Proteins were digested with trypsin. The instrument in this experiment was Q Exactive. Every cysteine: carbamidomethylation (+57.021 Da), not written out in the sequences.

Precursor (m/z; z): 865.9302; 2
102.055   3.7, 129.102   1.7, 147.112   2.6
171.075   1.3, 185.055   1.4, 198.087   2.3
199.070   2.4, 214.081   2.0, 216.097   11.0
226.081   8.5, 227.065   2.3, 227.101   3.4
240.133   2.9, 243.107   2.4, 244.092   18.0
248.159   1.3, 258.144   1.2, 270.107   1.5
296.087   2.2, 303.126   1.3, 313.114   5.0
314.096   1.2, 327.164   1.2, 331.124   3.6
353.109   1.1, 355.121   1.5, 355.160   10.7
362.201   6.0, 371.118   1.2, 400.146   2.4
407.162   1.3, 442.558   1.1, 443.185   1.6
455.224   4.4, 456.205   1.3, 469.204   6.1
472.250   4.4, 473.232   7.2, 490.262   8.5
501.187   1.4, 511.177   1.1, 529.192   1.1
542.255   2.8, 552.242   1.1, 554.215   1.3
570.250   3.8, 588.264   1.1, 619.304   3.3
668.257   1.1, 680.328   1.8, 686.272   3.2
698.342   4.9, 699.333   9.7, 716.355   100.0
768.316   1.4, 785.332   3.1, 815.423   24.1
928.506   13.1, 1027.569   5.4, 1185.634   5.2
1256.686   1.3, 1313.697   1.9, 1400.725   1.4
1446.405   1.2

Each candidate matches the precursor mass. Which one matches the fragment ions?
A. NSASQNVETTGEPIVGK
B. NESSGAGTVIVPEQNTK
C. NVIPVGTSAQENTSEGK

NESSGAGTVIVPEQNTK, listed as B.

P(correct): 0.99
What each peak is: 716.355 = y6; 815.423 = y7; 244.092 = b2; 928.506 = y8; 216.097 = a2; 355.160 = internal-PEQ; 699.333 = y6-NH3; 490.262 = y4; 226.081 = b2-H2O; 473.232 = y4-NH3; 469.204 = internal-PEQN; 362.201 = y3; 1027.569 = y9; 1185.634 = y11; 313.114 = b3-H2O; 698.342 = y6-H2O; 472.250 = y4-H2O; 570.250 = internal-PEQNT; 102.055 = imm E; 331.124 = b3; 227.101 = internal-PE; 619.304 = y5; 686.272 = b8-H2O; 785.332 = b9-H2O; 240.133 = internal-GTV-H2O; 147.112 = y1; 400.146 = b4-H2O; 243.107 = internal-QN; 227.065 = b2-NH3; 1313.697 = y13; 129.102 = y1-H2O; 1400.725 = y14; 303.126 = a3; 1256.686 = y12; 248.159 = y2; 258.144 = internal-GTV; 314.096 = b3-NH3; 529.192 = b6-NH3